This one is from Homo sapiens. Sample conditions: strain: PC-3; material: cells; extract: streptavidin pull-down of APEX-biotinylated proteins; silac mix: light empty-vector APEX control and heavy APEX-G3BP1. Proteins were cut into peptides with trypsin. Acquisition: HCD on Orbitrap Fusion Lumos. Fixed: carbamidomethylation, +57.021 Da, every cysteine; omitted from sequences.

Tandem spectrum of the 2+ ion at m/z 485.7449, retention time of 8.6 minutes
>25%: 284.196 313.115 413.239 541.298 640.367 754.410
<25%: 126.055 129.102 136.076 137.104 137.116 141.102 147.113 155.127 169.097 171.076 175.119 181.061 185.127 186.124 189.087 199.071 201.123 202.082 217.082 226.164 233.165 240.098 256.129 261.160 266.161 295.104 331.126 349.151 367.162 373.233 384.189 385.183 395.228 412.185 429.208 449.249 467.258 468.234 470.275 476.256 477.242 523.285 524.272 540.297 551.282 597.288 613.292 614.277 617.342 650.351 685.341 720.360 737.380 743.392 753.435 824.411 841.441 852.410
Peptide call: ESNVQEVR(+10.01) [confident]
Elemental formula: C32[13C]6H65N9[15N]4O16
Intensity explained: 56%
Bonds covered: 7 of 7
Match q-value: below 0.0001
Neutral mass: 969.475 Da
Order taken from the database: none
Fragment ions:
- y1, 185.127
- a2, 189.087
- b2-H2O, 199.071
- internal-SN, 202.082
- b2, 217.082
- y2, 284.196
- b3-H2O, 313.115
- b3, 331.126
- y3-H2O, 395.228
- b4-H2O, 412.185
- y3, 413.239
- internal-SNVQ, 429.208
- y4-H2O, 523.285
- y4-NH3, 524.272
- y4, 541.298
- y5, 640.367
- y6-NH3, 737.380
- y6, 754.410
- y7-NH3, 824.411
- y7, 841.441